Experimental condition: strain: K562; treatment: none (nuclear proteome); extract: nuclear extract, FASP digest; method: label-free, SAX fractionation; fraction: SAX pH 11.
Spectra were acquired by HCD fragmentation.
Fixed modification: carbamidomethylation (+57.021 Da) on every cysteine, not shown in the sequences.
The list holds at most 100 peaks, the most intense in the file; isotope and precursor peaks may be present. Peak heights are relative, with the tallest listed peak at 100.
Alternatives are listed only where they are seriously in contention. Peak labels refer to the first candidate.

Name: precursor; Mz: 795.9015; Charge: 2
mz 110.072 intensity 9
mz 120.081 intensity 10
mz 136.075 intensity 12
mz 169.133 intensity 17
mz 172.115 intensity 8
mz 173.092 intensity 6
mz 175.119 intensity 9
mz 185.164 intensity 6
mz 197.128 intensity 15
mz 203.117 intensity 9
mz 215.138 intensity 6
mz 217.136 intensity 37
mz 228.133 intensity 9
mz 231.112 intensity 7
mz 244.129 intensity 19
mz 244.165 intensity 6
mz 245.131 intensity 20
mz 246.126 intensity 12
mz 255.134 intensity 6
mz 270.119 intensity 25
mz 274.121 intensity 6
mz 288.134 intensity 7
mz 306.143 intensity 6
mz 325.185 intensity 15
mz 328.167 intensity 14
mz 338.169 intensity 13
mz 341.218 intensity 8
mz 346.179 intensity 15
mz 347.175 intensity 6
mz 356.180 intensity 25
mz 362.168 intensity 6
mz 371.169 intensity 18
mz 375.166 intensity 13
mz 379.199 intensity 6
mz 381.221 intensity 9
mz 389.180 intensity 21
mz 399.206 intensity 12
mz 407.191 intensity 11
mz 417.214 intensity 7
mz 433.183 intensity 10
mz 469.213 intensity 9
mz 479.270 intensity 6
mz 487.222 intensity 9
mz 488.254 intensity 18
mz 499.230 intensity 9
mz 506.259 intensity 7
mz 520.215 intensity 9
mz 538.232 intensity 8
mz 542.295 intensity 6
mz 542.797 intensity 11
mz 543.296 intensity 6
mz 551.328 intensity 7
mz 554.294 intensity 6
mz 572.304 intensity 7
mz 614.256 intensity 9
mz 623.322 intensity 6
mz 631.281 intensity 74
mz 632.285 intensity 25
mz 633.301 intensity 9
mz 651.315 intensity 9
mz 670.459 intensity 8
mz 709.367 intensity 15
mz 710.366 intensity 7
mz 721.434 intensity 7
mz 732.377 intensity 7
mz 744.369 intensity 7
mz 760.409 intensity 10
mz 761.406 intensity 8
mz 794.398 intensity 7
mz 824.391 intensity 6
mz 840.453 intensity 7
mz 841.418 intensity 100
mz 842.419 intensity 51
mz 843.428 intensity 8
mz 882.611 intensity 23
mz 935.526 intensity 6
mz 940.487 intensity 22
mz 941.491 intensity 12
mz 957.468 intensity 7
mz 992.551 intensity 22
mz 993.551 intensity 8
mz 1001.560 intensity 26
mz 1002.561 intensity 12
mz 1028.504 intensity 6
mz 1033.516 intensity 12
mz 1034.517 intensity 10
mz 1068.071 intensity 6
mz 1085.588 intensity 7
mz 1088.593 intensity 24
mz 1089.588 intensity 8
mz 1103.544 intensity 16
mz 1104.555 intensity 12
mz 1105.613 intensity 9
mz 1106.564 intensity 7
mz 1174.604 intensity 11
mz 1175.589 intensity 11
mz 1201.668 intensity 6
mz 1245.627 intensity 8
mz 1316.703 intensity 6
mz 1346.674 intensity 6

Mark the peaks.
270.119 y(2) | 433.183 y(3) | 631.281 y(5) | 744.369 y(6) | 841.418 y(7) | 940.487 y(8) | 1103.544 y(9) | 1245.627 y(11) | 623.322 y(11)++ | 1346.674 y(12) | 245.131 b(2) | 346.179 b(3) | 417.214 b(4) | 488.254 b(5) | 651.315 b(6) | 614.256 y(5)-NH3 | 824.391 y(7)-NH3 | 328.167 b(3)-H2O | 399.206 b(4)-H2O | 633.301 b(6)-H2O | 732.377 b(7)-H2O | 217.136 a(2) | 169.133 int VP-CO | 173.092 int TA | 197.128 int VP | 215.138 int IT | 244.129 int TAA | 306.143 int AAY | 362.168 int PTY | 407.191 int TAAY | 499.230 int PTYH | 572.304 int PLPTY | 709.367 int PLPTYH | 110.072 Imm-H | 136.075 Imm-Y | 632.285 y(5) iso1 | 710.366 int PLPTYH iso1 | 842.419 y(7) iso1 | 843.428 y(7) iso2 | 941.491 y(8) iso1 | 1104.555 y(9) iso1

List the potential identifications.
MITAAYVPLPTYHN
Assignment confidence: secure, 99%